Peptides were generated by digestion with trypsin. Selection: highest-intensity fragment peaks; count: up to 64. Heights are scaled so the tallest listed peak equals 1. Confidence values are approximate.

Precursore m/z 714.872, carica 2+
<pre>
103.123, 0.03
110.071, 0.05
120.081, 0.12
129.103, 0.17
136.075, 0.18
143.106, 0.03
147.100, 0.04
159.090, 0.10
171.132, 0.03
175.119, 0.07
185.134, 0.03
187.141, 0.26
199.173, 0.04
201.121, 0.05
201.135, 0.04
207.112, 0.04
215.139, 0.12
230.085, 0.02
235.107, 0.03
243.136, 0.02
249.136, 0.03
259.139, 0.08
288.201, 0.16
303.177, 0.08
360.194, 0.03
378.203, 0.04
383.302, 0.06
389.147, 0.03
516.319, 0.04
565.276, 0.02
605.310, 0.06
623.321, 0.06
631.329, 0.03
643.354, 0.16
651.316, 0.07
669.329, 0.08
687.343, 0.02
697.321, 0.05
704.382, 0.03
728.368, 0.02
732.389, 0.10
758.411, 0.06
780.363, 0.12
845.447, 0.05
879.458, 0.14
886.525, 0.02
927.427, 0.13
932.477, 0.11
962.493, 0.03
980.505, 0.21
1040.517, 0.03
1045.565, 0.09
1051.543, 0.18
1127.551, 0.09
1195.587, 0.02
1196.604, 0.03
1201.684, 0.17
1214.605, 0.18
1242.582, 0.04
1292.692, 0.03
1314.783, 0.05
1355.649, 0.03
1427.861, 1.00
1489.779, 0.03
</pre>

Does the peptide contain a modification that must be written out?
No, none to report.

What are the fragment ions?
120.081 [F immonium] | 136.075 [Y immonium] | 175.119 [y1] | 215.139 [b2] | 288.201 [y2] | 360.194 [b3-H2O] | 378.203 [b3] | 516.319 [y4] | 732.389 [y6] | 879.458 [y7] | 962.493 [y8-H2O] | 980.505 [y8] | 1051.543 [y9] | 1196.604 [y10-H2O] | 1214.605 [y10]

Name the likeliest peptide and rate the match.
{"TLYATFTDLDIR": "99%"}

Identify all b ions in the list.
b2 and b3.

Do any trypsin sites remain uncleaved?
None.

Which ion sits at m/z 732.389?
The ion y6 accounts for m/z 732.389: the last 6 residues (TDLDIR), charge 1+.